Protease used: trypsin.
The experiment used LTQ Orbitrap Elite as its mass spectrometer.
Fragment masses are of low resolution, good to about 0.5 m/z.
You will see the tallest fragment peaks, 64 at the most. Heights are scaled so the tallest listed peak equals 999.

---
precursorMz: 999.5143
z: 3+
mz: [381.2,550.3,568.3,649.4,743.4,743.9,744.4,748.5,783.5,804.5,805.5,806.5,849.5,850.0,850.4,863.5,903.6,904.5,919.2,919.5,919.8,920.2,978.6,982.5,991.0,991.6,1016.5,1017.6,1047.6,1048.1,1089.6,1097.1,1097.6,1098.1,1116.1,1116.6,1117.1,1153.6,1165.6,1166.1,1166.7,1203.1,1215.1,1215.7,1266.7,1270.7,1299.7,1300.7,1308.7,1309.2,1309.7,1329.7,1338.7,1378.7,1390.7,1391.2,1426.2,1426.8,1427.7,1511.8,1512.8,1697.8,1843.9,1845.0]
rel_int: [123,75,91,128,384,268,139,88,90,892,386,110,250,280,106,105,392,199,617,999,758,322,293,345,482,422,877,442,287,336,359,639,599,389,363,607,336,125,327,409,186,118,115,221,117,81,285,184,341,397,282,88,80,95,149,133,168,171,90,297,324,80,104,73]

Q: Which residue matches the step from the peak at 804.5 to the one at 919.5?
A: The difference is 115.0, which corresponds to aspartate (D), residue mass 115.0.

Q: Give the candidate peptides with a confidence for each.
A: LGAPAGTVVHGEPLPDFGGAHPDPNLVYAK - 99%

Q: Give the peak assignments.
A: y3+ (381.2), y7+ (804.5), y8+ (919.5), y9+ (1016.5), y10+ (1153.6), y13+ (1338.7), y14++ (743.4), y20++ (1047.6), y21++ (1116.1), y22++ (1165.6), y23++ (1215.1), y25+++ (863.5), y26++ (1329.7), y27+++ (919.2), b7+ (568.3), b10+ (903.6), b12+ (1089.6), b14+ (1299.7), b16+ (1511.8), b20+ (1843.9), b21++ (991.0), b23++ (1097.1), b27++ (1309.2), b28++ (1390.7), b7-H2O+ (550.3), b8-H2O+ (649.4), b9-H2O+ (748.5), y16++ or b18-H2O++ (849.5), y7+ 13C (805.5), b10+ 13C (904.5), y9+ 13C (1017.6), b14+ 13C (1300.7), b16+ 13C (1512.8), b20+ 13C (1845.0)

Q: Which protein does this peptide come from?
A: phosphoglucomutase (alpha-D-glucose-1,6-bisphosphate-dependent) (BAE30_15835, A0A1E7YRX7), residues 230 to 259 (other genes whose proteins hold it: 1).

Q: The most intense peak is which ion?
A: m/z 919.5: y8+, the last 8 residues (DPNLVYAK), charge 1+.